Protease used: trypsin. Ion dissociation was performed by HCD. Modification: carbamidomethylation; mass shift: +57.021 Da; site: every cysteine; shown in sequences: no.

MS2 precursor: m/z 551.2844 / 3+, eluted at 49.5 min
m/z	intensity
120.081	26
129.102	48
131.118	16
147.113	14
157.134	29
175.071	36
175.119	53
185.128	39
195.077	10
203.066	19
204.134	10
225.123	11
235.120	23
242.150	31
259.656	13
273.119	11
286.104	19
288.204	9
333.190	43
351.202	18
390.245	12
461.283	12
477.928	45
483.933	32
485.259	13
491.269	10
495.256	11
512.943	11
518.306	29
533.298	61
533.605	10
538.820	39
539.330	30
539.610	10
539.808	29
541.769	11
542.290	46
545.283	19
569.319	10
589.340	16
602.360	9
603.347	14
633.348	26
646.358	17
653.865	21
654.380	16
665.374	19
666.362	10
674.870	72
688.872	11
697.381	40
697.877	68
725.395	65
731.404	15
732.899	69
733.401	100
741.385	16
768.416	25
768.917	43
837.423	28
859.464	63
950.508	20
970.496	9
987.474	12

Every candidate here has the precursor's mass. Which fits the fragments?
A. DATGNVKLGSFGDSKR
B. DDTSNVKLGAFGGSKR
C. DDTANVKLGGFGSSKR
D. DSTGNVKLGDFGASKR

The answer is D.

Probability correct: 99%
Assigned peaks: 175.119 y1 | 390.245 y3 | 461.283 y4 | 518.306 y5 | 259.656 y5²⁺ | 665.374 y6 | 333.190 y6²⁺ | 837.423 y8 | 950.508 y9 | 539.808 y10²⁺ | 589.340 y11²⁺ | 646.358 y12²⁺ | 674.870 y13²⁺ | 725.395 y14²⁺ | 483.933 y14³⁺ | 768.917 y15²⁺ | 512.943 y15³⁺ | 203.066 b2 | 987.474 b10 | 666.362 y13-NH3²⁺ | 286.104 b3-H2O | 175.071 a2 | 545.283 prec-H2O³⁺ | 273.119 int(TGN) | 120.081 immonium F